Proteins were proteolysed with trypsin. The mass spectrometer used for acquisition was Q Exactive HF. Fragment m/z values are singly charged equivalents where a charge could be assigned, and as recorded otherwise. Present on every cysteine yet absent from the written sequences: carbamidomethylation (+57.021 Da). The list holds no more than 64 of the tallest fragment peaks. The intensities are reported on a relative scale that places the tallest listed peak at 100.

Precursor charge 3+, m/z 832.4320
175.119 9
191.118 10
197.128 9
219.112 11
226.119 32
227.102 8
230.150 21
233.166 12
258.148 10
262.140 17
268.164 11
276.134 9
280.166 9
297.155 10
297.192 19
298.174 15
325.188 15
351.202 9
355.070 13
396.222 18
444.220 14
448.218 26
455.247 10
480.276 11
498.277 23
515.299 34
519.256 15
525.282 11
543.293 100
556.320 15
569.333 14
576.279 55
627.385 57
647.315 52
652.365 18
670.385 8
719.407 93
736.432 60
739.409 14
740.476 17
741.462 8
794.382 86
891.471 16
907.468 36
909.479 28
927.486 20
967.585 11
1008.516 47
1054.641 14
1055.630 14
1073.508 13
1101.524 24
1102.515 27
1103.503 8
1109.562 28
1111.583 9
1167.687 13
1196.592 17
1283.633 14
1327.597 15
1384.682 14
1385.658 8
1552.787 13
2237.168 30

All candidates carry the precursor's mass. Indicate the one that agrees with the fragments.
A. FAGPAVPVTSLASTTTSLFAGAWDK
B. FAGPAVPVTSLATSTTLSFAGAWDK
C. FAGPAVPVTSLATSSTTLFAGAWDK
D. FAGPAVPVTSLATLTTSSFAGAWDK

Answer: C
Totals of matched b and y ions: 15 for A, 15 for B, 18 for C and 14 for D.

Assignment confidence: 0.99
Explained peaks:
* 191.118 = a2
* 197.128 = VP internal
* 219.112 = b2
* 226.119 = AGP internal
* 262.140 = y2
* 268.164 = PAV internal
* 276.134 = b3
* 280.166 = PVT-H2O internal
* 297.155 = AGPA internal
* 298.174 = PVT internal
* 325.188 = GPAV internal
* 444.220 = b5
* 448.218 = y3
* 515.299 = a6
* 519.256 = y4
* 525.282 = b6-H2O
* 543.293 = b6
* 569.333 = PVTSLA internal
* 576.279 = y5
* 647.315 = y6
* 739.409 = b8
* 794.382 = y7
* 907.468 = y8
* 909.479 = b10-H2O
* 927.486 = b10
* 1008.516 = y9
* 1109.562 = y10
* 1196.592 = y11
* 1283.633 = y12
* 1384.682 = y13